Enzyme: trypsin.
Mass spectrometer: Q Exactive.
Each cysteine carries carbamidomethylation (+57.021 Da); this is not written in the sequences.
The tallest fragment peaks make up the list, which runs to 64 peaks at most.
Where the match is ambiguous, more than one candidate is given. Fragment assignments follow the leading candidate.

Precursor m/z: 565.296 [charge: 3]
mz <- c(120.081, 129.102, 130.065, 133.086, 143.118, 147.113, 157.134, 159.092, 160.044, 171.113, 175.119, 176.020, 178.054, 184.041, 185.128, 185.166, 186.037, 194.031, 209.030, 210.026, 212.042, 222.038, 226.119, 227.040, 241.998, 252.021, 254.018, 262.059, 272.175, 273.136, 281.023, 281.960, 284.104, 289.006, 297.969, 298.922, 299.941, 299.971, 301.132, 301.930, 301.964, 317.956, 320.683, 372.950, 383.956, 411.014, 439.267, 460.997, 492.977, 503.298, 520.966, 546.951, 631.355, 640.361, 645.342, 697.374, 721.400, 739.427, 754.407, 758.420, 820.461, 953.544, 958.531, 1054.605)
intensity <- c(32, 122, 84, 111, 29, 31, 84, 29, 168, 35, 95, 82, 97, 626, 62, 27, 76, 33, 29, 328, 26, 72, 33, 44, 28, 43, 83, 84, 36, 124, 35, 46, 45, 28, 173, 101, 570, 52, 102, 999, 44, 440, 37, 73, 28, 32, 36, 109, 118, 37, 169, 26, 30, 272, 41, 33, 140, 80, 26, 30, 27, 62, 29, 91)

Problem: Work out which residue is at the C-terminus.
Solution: R, arginine.

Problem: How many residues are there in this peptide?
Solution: Peptide length = 15 residues.

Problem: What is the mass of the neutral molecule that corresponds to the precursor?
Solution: M = (m/z − 1.00728) × 3 = 1692.866 Da.

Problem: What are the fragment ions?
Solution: 175.12 is y1 | 503.30 is y5 | 640.36 is y6 | 320.68 is y6++ | 739.43 is y7 | 953.54 is y9 | 1054.61 is y10 | 697.37 is y13++ | 301.13 is b2 | 631.36 is y12-H2O++ | 284.10 is b2-NH3 | 273.14 is a2 | 159.09 is Imm-W

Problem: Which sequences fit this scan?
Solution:
#1 NWNPQTTLVHGGTLR, 99%

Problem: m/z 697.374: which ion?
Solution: m/z 697.374: y13++, the last 13 residues (NPQTTLVHGGTLR), charge 2+.

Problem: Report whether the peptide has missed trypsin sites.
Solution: Zero.

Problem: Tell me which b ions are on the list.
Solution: b2.

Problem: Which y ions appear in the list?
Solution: y1, y5, y6, y7, y9, y10 and y13.